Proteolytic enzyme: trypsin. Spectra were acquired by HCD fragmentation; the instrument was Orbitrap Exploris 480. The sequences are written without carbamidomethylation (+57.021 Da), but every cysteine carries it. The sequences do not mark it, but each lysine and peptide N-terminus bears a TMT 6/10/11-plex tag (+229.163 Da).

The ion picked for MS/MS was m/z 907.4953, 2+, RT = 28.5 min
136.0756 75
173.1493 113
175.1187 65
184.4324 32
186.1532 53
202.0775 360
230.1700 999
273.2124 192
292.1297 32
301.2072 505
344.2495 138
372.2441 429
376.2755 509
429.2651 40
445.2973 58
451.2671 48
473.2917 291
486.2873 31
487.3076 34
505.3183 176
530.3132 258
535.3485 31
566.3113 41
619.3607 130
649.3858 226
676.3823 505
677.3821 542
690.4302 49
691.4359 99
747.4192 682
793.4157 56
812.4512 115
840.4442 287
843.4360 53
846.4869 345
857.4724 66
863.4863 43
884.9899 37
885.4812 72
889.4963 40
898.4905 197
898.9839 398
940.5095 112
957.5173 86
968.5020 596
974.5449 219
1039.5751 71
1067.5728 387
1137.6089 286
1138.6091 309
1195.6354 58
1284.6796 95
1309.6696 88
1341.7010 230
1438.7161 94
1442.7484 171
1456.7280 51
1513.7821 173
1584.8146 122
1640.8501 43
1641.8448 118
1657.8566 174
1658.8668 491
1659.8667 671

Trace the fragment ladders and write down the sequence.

The precursor at m/z 907.4953, charge 2+, has a neutral mass of 1812.976 Da.

From the C-terminus, the y series, with water plus one proton (19.018) as its origin:
y1 376.2755: +357.2577 = K(+229.16)
y2 505.3183: +129.0428 = E
y3 619.3607: +114.0424 = N
y4 676.3823: +57.0216 = G
y5 747.4192: +71.0369 = A
y6 846.4869: +99.0677 = V
y7 974.5449: +128.0580 = Q
y8 1137.6089: +163.0640 = Y
y9 1284.6796: +147.0707 = F
y10 1341.7010: +57.0214 = G
y11 1442.7484: +101.0474 = T
y12 1513.7821: +71.0337 = A
End of the y ladder to MH+: 300.20 = A with the terminal +229.16

Beginning at a proton (1.007), read the b ions from the N-terminus:
b1 301.2072: +300.1999 = A with the terminal +229.16
b2 372.2441: +71.0369 = A
b3 473.2917: +101.0476 = T
b4 530.3132: +57.0215 = G
b5 677.3821: +147.0689 = F
b6 840.4442: +163.0621 = Y
b7 968.5020: +128.0578 = Q
b8 1067.5728: +99.0708 = V
b9 1138.6091: +71.0363 = A
b10 1195.6354: +57.0263 = G
b11 1309.6696: +114.0342 = N
b12 1438.7161: +129.0465 = E
From the last b ion to the whole peptide (MH+ - H2O): 357.26 = K(+229.16)

The peptide in the match is AATGFYQVAGNEK, at 1812.978 Da by calculation.

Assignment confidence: very high
What each peak is:
| m/z | ion |
|---|---|
| 136.08 | imm(Y) |
| 230.17 | tag ion |
| 273.21 | a1 |
| 292.13 | internal-YQ |
| 301.21 | b1 |
| 344.25 | a2 |
| 372.24 | b2 |
| 376.28 | y1 |
| 445.30 | a3 |
| 473.29 | b3 |
| 487.31 | y2-H2O |
| 505.32 | y2 |
| 530.31 | b4 |
| 619.36 | y3 |
| 649.39 | a5 |
| 676.38 | y4 |
| 677.38 | b5 |
| 747.42 | y5 |
| 812.45 | a6 |
| 840.44 | b6 |
| 846.49 | y6 |
| 898.49 | parent-H2O++ |
| 898.98 | parent-NH3++ |
| 940.51 | a7 |
| 957.52 | y7-NH3 |
| 968.50 | b7 |
| 974.54 | y7 |
| 1039.58 | a8 |
| 1067.57 | b8 |
| 1137.61 | y8 |
| 1138.61 | b9 |
| 1195.64 | b10 |
| 1284.68 | y9 |
| 1309.67 | b11 |
| 1341.70 | y10 |
| 1438.72 | b12 |
| 1442.75 | y11 |
| 1513.78 | y12 |